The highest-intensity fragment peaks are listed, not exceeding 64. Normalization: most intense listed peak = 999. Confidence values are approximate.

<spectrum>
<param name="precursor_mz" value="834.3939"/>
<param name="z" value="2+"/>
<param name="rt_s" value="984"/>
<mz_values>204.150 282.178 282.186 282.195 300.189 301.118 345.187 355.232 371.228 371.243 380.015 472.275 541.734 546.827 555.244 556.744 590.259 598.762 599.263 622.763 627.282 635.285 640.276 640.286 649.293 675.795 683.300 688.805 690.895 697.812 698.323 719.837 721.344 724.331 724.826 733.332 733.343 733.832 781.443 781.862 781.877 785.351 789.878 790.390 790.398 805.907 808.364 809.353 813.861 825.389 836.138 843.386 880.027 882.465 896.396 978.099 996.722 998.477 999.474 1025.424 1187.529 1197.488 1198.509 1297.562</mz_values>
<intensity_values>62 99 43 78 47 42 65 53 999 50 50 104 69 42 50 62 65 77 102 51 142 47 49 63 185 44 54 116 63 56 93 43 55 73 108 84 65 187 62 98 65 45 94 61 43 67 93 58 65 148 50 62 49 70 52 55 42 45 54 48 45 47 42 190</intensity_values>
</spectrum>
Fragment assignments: 282.178 is internal-PAL, 345.187 is b3, 371.228 is y4, 472.275 is y5, 598.762 is b11++, 599.263 is b11++ M+1, 640.276 is b12-H2O++, 649.293 is b12++, 688.805 is b13-H2O++, 697.812 is b13++, 724.331 is b14-H2O++, 724.826 is b14-NH3++, 733.332 is b14++, 789.878 is b15++, 808.364 is b7, 825.389 is parent-H2O++, 1297.562 is b12
Likeliest peptide: RTSDYGQSETATPALA
Certainty: highly likely
Modified residues: none | Formula: C69H110N20O28 | Precursor error: -4.0 ppm | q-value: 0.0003 | Neutral mass: 1666.773 Da | Residues whose order the peaks leave open: R1-S3, D4-Q7, S8-A11

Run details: Material from Mus musculus was analysed. Sample conditions: material: muscle; extract: endogenous peptide extract. Enzyme field: none; sample not digested. Data were collected on timsTOF HT.